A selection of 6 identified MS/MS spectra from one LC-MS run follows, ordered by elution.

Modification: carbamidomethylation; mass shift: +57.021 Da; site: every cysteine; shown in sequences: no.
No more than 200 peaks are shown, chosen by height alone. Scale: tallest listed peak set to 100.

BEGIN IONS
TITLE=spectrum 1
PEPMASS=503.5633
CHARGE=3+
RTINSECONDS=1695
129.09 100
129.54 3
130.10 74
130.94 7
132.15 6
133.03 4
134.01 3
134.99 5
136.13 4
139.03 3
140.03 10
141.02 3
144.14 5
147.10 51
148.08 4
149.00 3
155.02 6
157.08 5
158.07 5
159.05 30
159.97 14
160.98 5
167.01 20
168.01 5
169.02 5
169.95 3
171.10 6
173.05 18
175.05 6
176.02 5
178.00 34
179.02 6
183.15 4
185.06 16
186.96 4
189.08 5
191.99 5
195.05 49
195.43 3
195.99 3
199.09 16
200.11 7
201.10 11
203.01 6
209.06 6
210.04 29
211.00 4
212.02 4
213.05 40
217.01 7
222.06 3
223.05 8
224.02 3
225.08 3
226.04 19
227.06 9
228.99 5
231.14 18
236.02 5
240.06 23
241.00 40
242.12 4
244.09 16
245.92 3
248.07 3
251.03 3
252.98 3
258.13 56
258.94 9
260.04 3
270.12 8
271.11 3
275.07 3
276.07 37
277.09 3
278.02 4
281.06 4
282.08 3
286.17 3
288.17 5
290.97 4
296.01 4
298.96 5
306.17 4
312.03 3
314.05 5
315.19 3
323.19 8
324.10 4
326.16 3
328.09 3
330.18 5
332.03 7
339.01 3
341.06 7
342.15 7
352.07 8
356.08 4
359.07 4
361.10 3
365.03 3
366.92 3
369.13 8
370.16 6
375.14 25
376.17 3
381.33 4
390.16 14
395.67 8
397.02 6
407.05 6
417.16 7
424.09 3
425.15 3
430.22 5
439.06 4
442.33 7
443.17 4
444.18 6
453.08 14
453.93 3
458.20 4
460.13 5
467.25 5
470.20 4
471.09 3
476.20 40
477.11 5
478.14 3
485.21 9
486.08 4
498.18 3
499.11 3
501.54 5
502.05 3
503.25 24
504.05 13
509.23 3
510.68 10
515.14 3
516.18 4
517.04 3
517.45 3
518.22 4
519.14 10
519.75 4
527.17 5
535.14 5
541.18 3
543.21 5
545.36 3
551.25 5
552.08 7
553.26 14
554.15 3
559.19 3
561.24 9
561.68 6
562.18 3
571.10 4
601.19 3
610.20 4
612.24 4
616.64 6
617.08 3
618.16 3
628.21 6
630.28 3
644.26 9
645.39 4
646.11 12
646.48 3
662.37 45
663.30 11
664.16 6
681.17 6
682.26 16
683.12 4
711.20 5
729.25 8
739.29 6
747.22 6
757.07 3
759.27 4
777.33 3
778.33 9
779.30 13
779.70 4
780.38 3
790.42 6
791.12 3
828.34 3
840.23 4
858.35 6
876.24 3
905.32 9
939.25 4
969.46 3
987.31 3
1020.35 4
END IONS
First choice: EEETDDKWTVEK (very high)
Explained intensity: 30%
Cleavages seen: 9 of 11
Observed mass: 1507.668 Da
Assignments:
129.09,y1-H2O
147.10,y1
159.05,imm. W
241.00,b2-H2O
258.13,y2-H2O or y6-H2O+++
276.07,y2
375.14,y3
376.17,y3 M+1
395.67,y6++
453.08,y7++
476.20,y4
477.11,y4 M+1
510.68,y8++
561.24,y9++
644.26,y5-H2O
645.39,y5-H2O M+1
662.37,y5
663.30,y5 M+1
790.42,y6
905.32,y7

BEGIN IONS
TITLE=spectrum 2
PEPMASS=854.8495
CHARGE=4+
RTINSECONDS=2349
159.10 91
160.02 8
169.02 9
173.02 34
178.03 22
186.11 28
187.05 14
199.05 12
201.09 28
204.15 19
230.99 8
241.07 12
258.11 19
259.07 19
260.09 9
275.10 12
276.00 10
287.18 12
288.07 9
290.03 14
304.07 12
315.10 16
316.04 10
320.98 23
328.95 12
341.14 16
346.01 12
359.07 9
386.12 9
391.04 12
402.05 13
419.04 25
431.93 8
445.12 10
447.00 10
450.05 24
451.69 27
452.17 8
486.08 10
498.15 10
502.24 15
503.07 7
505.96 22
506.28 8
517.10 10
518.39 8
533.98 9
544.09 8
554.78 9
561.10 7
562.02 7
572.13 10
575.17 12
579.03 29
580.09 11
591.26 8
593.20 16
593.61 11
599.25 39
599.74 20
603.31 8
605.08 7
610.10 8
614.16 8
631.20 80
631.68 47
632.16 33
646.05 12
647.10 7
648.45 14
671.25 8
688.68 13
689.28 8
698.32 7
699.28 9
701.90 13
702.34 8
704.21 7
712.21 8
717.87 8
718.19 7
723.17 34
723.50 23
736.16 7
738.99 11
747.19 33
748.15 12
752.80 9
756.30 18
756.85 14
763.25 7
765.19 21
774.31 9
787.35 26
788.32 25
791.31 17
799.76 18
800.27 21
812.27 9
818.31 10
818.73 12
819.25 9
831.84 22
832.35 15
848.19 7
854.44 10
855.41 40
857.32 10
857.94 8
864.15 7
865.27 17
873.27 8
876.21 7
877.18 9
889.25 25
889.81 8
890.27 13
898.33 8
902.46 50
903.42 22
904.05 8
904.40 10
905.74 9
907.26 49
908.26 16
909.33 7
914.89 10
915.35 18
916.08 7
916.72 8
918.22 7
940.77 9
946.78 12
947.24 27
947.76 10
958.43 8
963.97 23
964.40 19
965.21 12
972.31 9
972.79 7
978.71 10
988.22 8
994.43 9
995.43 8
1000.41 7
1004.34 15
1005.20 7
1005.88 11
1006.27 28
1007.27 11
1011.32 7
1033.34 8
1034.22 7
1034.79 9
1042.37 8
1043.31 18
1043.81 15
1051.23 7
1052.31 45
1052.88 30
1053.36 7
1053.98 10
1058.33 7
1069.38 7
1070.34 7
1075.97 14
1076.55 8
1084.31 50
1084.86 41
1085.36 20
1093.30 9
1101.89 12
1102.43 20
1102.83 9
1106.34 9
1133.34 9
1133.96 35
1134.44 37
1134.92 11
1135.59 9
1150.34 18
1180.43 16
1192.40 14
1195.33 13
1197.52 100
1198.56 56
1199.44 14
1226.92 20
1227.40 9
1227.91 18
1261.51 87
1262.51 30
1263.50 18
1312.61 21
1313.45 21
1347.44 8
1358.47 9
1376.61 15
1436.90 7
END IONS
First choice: VTGQCCEEWVCDDDSAKDPM(+15.99)DDREGLQGK (very high)
Explained intensity: 22%
Cleavages seen: 13 of 28
Observed mass: 3415.369 Da
Assignments:
159.10,imm. W
173.02,a2
186.11,y2-H2O
201.09,b2
204.15,y2
258.11,b3
315.10,y3-NH3
386.12,b4
502.24,y5
631.68,y17+++ or y11++
787.35,y7
831.84,y15++
902.46,y8
903.42,y8 M+1
964.40,b8
965.21,b8 M+1
1000.41,y9-NH3
1069.38,b18-H2O++
1084.31,y19++
1133.34,b9-NH3
1134.44,y20++
1150.34,b9
1261.51,y11
1262.51,y11 M+1
1376.61,y12

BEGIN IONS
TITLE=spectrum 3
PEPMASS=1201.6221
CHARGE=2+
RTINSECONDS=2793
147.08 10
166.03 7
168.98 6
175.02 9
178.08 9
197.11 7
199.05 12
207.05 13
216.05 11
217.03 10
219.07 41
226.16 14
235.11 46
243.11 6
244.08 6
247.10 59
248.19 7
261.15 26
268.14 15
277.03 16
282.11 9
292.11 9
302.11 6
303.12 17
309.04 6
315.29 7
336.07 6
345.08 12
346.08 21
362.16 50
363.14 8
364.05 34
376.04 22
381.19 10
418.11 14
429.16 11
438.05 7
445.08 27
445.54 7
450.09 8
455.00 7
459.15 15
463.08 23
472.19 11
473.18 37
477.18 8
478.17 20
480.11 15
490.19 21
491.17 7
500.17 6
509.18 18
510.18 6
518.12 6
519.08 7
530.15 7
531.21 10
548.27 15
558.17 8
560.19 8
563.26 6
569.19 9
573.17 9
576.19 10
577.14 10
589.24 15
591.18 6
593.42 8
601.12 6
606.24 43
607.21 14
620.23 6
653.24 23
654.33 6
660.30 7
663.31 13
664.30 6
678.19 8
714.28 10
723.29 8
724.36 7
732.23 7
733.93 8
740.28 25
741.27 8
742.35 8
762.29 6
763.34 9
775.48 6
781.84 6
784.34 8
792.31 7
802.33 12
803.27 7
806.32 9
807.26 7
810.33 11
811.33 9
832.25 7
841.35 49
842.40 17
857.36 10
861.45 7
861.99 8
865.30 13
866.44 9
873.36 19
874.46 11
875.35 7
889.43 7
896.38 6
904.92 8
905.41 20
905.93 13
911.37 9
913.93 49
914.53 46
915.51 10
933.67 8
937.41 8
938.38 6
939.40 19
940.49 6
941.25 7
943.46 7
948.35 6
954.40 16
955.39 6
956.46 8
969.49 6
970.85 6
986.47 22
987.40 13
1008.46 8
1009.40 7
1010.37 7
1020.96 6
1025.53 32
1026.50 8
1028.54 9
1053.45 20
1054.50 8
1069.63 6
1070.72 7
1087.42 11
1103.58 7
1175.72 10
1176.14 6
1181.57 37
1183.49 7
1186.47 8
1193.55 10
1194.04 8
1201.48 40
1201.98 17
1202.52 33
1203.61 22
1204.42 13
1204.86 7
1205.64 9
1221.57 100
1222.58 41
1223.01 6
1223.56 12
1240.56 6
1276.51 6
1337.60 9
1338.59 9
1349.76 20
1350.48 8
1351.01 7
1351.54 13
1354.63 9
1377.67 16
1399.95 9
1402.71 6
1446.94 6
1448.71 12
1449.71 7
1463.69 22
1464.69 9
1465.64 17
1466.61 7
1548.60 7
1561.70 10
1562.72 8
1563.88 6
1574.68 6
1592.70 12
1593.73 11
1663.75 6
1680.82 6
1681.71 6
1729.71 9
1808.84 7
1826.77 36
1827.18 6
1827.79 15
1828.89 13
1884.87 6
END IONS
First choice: VFESLPHENKPVALTSYQTNK (very high)
Explained intensity: 42%
Cleavages seen: 18 of 20
Observed mass: 2401.230 Da
Assignments:
147.08,y1
219.07,a2
243.11,y2-H2O
247.10,b2
261.15,y2
345.08,y3-NH3
362.16,y3
363.14,y3 M+1
376.04,b3
445.08,b4-H2O
463.08,b4
472.19,y4-H2O
473.18,y4-NH3
490.19,y4
491.17,y4 M+1
548.27,a5
558.17,b5-H2O
576.19,b5
653.24,y5
654.33,y5 M+1
723.29,y6-NH3 or y13-H2O++
740.28,y6
741.27,y6 M+1
792.31,b7-H2O
810.33,b7
841.35,y7
842.40,y7 M+1
911.37,a8
913.93,y16++
937.41,y8-NH3
938.38,y8-NH3 M+1
939.40,b8
940.49,b8 M+1
954.40,y8
955.39,y8 M+1
1008.46,y9-NH3
1025.53,y9
1026.50,y9 M+1
1053.45,b9
1054.50,b9 M+1
1181.57,b10
1221.57,y11
1222.58,y11 M+1
1349.76,y12
1377.67,b12
1448.71,b13
1449.71,b13 M+1
1463.69,y13
1464.69,y13 M+1
1561.70,b14
1562.72,b14 M+1
1574.68,y14-H2O
1592.70,y14
1593.73,y14 M+1
1729.71,y15
1808.84,y16-H2O
1826.77,y16

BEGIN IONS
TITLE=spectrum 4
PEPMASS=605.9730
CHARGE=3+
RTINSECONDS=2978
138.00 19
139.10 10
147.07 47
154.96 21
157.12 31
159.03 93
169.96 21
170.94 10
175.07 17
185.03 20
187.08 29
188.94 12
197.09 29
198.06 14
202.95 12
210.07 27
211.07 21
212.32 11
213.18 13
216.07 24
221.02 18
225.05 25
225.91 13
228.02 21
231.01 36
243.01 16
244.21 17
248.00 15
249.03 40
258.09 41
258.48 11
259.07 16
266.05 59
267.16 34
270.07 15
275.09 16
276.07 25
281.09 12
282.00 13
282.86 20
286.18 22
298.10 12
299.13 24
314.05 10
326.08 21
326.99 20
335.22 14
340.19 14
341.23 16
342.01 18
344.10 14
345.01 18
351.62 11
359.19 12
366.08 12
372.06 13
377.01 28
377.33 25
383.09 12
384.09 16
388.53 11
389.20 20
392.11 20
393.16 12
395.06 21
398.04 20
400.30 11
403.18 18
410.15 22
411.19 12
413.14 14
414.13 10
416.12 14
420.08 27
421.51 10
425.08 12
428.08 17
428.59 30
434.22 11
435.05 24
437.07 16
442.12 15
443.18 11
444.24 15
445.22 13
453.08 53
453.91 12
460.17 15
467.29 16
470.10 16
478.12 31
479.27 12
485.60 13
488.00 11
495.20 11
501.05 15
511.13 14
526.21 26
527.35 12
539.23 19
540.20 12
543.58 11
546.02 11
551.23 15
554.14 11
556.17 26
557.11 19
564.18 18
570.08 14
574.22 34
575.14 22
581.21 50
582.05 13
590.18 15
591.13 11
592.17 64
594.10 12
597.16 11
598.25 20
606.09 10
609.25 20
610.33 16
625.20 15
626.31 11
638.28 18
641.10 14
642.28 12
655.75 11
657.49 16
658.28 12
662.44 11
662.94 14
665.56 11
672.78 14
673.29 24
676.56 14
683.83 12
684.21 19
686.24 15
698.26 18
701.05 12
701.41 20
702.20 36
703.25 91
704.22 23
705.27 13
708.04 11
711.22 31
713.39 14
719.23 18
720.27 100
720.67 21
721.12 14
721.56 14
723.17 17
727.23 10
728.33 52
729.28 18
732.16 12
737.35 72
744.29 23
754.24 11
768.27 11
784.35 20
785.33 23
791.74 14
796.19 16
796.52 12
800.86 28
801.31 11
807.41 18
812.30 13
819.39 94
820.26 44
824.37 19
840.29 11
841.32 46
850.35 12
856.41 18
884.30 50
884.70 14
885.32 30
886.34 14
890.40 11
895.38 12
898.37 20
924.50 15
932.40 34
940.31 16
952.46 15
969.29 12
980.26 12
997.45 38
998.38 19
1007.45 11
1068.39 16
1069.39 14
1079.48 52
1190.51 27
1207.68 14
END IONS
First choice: GVWEHQFLVQNTTEK (very high)
Explained intensity: 21%
Cleavages seen: 11 of 14
Observed mass: 1814.897 Da
Assignments:
147.07,y1
157.12,b2
159.03,imm. W
276.07,y2
410.15,y7++
478.12,y4
479.27,y4 M+1
592.17,y5
609.25,b5
672.78,y11++
719.23,b6-H2O
720.27,y6
737.35,y12++ or b6
819.39,y7
820.26,y7 M+1
884.30,b7
932.40,y8
997.45,b8
998.38,b8 M+1
1079.48,y9

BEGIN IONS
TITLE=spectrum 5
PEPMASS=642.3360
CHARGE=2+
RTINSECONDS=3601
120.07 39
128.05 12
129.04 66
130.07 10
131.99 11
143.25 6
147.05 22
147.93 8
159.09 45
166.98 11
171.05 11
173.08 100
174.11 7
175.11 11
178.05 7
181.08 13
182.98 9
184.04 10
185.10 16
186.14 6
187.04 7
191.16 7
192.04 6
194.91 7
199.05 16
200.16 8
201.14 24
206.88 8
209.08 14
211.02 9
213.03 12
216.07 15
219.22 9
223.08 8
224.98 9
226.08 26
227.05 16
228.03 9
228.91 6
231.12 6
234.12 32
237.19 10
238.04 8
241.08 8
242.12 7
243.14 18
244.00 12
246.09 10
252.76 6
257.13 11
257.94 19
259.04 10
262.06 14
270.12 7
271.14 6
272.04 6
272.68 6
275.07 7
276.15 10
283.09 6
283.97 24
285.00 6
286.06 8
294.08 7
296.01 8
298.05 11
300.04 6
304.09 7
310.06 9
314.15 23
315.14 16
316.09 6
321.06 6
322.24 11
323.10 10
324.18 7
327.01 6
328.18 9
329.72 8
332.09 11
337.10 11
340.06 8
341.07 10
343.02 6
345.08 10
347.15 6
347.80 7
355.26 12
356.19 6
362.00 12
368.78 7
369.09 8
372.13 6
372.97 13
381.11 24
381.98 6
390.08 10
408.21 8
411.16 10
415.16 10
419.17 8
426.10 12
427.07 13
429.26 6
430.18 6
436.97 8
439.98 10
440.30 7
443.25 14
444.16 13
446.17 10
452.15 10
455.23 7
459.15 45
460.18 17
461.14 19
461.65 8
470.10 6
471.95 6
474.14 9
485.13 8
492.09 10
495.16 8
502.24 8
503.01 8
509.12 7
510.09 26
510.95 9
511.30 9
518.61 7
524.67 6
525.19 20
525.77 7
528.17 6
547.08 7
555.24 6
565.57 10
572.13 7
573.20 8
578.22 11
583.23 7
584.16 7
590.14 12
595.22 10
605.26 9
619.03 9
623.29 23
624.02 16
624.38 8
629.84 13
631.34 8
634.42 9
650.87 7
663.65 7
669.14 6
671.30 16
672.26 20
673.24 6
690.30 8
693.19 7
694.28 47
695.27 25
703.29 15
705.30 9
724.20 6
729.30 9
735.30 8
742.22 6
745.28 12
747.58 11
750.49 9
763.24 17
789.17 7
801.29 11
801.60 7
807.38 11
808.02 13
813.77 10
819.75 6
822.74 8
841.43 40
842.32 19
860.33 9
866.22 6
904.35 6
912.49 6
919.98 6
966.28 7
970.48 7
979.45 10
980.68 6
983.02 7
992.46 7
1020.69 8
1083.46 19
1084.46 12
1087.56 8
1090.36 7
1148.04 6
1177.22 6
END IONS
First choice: SINQFALEFSK (very high)
Explained intensity: 27%
Cleavages seen: 8 of 10
Observed mass: 1282.657 Da
Assignments:
120.07,imm. F
129.04,y1-H2O
147.05,y1
173.08,a2
182.98,b2-H2O
201.14,b2
216.07,y2-H2O
234.12,y2
298.05,b3-NH3
315.14,b3
381.11,y3
381.98,y3 M+1
415.16,a4
426.10,b4-NH3
443.25,b4
572.13,b5-H2O
573.20,b5-NH3
590.14,b5
605.26,y5-H2O
623.29,y5
694.28,y6
695.27,y6 M+1
841.43,y7
842.32,y7 M+1
1083.46,y9
1084.46,y9 M+1

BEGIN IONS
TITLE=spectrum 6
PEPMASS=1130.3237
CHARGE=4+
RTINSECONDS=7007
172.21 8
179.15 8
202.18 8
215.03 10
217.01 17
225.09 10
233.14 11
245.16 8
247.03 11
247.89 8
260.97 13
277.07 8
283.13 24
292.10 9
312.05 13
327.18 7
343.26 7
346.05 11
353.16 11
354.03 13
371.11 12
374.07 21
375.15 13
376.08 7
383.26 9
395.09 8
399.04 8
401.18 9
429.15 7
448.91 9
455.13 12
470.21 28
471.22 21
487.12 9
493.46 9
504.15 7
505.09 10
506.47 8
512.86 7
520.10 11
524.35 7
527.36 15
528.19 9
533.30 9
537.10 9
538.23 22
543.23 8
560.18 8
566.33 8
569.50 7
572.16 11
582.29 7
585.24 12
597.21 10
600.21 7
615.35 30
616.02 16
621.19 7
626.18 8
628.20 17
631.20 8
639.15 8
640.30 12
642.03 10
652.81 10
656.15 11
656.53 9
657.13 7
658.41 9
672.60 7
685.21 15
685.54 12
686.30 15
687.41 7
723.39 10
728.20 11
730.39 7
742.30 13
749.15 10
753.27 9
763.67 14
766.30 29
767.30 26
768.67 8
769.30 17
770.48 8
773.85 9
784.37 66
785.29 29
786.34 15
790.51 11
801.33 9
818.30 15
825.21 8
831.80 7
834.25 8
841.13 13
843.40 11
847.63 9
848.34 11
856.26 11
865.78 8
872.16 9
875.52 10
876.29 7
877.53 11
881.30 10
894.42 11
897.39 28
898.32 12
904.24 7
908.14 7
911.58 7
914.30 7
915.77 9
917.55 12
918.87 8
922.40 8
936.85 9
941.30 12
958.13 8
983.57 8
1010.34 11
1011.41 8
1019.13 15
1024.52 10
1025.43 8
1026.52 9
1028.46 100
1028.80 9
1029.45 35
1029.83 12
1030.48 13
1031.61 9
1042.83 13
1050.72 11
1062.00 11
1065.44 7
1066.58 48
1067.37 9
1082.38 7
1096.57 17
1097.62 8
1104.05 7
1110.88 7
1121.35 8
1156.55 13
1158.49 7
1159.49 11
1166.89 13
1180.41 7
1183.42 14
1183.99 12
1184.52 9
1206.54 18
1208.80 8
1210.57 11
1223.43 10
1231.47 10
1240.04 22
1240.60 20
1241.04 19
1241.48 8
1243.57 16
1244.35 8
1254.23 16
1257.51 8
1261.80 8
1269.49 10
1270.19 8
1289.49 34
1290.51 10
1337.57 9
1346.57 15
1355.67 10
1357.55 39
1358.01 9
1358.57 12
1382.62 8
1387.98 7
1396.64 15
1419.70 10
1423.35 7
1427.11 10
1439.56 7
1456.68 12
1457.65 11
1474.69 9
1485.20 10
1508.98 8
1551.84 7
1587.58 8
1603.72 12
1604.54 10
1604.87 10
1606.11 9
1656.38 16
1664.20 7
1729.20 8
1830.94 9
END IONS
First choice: LHTDAFVPGQPFELQFLVLENEYQVFVNSKPICQFAHR (very high)
Explained intensity: 24%
Cleavages seen: 19 of 37
Observed mass: 4517.266 Da
Assignments:
233.14,b2-H2O
312.05,y2
343.26,b6++
383.26,y3
538.23,b5
582.29,b11++
640.30,y5-H2O
658.41,y5
685.21,b6
784.37,b7
785.29,b7 M+1
801.33,y6-NH3
818.30,y6
841.13,b15++
1028.46,y8
1066.58,b10
1156.55,y9
1240.04,y20++
1243.57,y10
1289.49,y21++
1357.55,y11
1419.70,y23++
1456.68,y12
1457.65,y12 M+1
1603.72,y13
1604.54,y13 M+1
1830.94,y15

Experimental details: Proteins were cut into peptides with trypsin. Fragmentation mode: HCD. Fragment m/z values are accurate only to about 0.5.